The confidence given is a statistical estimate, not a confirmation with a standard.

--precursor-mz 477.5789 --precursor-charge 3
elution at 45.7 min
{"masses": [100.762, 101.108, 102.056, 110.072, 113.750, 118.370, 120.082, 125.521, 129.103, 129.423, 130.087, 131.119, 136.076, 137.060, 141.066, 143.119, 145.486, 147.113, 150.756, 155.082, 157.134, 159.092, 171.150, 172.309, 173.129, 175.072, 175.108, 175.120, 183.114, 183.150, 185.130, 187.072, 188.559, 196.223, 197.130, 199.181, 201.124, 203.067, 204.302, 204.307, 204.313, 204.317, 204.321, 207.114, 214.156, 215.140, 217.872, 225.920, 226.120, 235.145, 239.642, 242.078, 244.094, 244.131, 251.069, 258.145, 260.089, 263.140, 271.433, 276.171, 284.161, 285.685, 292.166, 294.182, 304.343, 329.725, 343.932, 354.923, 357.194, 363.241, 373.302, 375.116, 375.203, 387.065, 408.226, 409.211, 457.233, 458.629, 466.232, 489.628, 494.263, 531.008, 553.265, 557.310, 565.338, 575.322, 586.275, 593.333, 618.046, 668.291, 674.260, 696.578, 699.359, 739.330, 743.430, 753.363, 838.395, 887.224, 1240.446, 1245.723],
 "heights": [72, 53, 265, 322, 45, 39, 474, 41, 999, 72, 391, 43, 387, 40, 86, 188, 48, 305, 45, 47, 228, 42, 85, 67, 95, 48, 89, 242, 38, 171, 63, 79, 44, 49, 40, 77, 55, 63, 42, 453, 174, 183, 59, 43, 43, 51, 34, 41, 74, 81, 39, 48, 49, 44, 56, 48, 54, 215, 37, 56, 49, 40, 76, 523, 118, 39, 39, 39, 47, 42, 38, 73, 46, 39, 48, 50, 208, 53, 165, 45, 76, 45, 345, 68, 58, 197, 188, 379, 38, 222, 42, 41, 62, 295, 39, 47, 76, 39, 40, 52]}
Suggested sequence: KYTTVVADSGDFK 0.99
Modified residues: none
Chemical formula: C64H99N15O22
Error: +4.2 ppm
Matched intensity: 46%
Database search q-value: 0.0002
Neutral mass: 1429.715 Da
Order not fixed by the main ion series: K1-Y2
Peak assignments: a1 at 101.108, imm. F at 120.082, y1-18 at 129.103, y1-17 at 130.087, imm. Y at 136.076, y1 at 147.113, internal DSG-18 at 242.078, internal DSG at 260.089, y2-18 at 276.171, b2 at 292.166, y2 at 294.182, internal DSGD at 375.116, b3-18 at 375.203, y3 at 409.211, y4 at 466.232, b4 at 494.263, y5 at 553.265, a5 at 565.338, b5-18 at 575.322, b5 at 593.333, y6 at 668.291, y7 at 739.330, y8 at 838.395

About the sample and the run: Proteolysis was carried out with trypsin. Acquisition instrument: Q Exactive.